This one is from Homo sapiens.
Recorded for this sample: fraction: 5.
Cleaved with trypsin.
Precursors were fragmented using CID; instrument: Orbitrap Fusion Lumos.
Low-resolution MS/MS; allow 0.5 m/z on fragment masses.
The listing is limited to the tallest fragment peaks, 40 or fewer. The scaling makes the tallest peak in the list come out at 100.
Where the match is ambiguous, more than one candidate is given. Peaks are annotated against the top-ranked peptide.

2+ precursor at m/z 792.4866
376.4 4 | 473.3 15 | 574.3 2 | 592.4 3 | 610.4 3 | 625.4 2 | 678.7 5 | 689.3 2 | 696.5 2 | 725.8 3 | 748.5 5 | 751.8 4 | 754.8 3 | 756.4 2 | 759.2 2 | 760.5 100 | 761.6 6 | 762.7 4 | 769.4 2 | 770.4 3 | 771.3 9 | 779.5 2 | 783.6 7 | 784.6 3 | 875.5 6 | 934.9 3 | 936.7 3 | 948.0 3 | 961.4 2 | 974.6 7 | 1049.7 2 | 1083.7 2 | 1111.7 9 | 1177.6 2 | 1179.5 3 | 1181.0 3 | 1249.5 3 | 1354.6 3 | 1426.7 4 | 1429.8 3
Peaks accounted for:
376.4	y1
473.3	y2
610.4	y3
936.7	y6
1049.7	y7
875.5	b6
974.6	b7
1111.7	b8
592.4	y3-H2O
1083.7	a8
783.6	prec-H2O^2
Peptide call: (tmt)-FGTINIVHPK(tmt)
Reliability: firm
Lower-ranked matches: nothing close
Theoretical neutral mass: 1582.9601 Da
Explained intensity: 24%
Bonds covered: 6 of 9
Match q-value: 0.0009
Organism: Homo sapiens
Precursor neutral mass: 1582.959 Da
Residues the ladder does not order: F1-T3, N5-I6